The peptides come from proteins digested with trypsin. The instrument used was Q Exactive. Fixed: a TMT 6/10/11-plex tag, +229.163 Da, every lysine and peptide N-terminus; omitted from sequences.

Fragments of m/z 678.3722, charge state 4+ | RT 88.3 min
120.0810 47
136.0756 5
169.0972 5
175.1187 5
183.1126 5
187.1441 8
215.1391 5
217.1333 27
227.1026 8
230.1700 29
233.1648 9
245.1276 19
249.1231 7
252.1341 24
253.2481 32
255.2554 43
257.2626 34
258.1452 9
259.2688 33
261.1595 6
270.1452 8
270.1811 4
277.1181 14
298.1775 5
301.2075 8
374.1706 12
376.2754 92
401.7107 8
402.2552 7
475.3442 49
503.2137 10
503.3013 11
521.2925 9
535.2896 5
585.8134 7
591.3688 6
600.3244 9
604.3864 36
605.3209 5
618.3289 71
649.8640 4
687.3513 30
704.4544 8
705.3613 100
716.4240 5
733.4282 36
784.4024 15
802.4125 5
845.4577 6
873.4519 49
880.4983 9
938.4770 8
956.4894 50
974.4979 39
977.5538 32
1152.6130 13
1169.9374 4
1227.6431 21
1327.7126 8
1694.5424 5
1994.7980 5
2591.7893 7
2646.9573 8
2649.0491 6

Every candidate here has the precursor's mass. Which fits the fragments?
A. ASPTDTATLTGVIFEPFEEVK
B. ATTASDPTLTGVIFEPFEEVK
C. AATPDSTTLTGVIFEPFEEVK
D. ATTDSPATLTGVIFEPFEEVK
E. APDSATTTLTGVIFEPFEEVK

Answer: D, ATTDSPATLTGVIFEPFEEVK.

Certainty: almost certain
Peak labels:
ion	m/z
b5	705.3613
y1	376.2754
b4	618.3289
b8-H2O	956.4894
b7	873.4519
y2	475.3442
imm(F)	120.0810
b8	974.4979
y3	604.3864
y4	733.4282
y6	977.5538
b5-H2O	687.3513
tag ion	230.1700
PF-CO internal	217.1333
PAT-H2O internal	252.1341
b11-H2O	1227.6431
PF internal	245.1276
b6-H2O	784.4024
FE internal	277.1181
FEP internal	374.1706
b3	503.3013
EPFE internal	503.2137
y5	880.4983
b4-H2O	600.3244
TGV internal	258.1452
IF-CO internal	233.1648
EP internal	227.1026
TL-CO internal	187.1441
b1	301.2075
PAT internal	270.1452
b2	402.2552
FE-CO internal	249.1231
IF internal	261.1595
a7	845.4577
TL internal	215.1391
b6	802.4125
PA internal	169.0972
GVI internal	270.1811